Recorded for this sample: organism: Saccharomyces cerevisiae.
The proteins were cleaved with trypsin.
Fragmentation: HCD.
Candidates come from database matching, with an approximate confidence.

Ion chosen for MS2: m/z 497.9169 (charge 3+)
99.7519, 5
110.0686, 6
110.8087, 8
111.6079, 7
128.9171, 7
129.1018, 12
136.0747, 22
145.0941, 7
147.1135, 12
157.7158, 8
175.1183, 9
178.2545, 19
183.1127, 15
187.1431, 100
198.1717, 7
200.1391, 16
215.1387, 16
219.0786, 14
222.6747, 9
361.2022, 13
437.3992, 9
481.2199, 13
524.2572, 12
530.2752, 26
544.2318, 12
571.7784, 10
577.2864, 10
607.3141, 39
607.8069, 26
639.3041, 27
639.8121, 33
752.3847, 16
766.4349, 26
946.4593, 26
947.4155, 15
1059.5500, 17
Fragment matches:
| m/z | ion |
|---|---|
| 175.1183 | y_1+ |
| 361.2022 | y_2+ |
| 524.2572 | y_3+ |
| 752.3847 | y_5+ |
| 946.4593 | y_7+ |
| 1059.5500 | y_8+ |
| 530.2752 | y_8++ |
| 639.3041 | y_10++ |
| 215.1387 | b_2+ |
| 607.3141 | y_10-CH4SO++ |
| 187.1431 | a_2+ |
| 110.0686 | Imm-H |
| 136.0747 | Imm-Y |
Best match: TIAM(+15.99)LGHDLYWR
Confidence in the match: 98%
PTMs: oxidation on M4; Elemental formula: C68H102N18O18S; Monoisotopic mass: 1490.7340 Da; Intensity explained: 53%; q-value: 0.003; Precursor neutral mass: 1490.729 Da; Order not shown by the fragments: T1-I2, A3-M4, G6-H7, D8-L9